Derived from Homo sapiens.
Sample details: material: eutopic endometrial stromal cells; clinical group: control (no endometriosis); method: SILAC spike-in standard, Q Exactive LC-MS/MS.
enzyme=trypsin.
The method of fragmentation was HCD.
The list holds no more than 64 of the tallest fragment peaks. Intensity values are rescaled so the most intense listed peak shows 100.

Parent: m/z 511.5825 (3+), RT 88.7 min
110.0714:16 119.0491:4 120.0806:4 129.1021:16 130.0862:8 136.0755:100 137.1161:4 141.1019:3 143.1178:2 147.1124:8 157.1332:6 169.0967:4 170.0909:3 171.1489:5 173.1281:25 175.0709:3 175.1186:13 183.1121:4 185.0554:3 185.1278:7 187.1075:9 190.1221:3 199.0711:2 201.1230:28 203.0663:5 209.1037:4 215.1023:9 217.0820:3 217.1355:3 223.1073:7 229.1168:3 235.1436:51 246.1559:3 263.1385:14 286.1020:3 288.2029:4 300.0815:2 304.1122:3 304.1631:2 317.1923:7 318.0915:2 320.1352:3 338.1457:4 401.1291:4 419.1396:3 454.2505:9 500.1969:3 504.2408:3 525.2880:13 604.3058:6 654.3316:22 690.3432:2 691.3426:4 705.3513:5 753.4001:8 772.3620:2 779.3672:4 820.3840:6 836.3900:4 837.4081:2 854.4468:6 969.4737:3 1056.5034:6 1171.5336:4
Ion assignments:
110.0714 H immonium
136.0755 Y immonium
173.1281 internal TV-CO
175.0709 internal DS-CO
175.1186 y1
183.1121 internal TV-H2O
185.0554 internal DS-H2O
187.1075 internal VD-CO
199.0711 internal DT-H2O
201.1230 internal TV
203.0663 internal DS
209.1037 internal AH
215.1023 internal VD
217.0820 internal DT
229.1168 internal VQ[Deamidated]
235.1436 a2
246.1559 y2
263.1385 b2
286.1020 internal SDT-H2O
300.0815 internal DSD-H2O
304.1122 internal SDT
317.1923 y3
318.0915 internal DSD
338.1457 internal Q[Deamidated]AH
419.1396 internal DSDT
454.2505 y4
525.2880 y5
654.3316 y6
753.4001 y7
854.4468 y8
969.4737 y9
1056.5034 y10
1171.5336 y11
Interpretation: YVVDSDTVQ[Deamidated]AHAAR
Confidence: confident
Next best: none close
Precursor mass error: -0.7 ppm
Bonds covered: 12 of 13
Organism: Homo sapiens
Precursor neutral mass: 1531.726 Da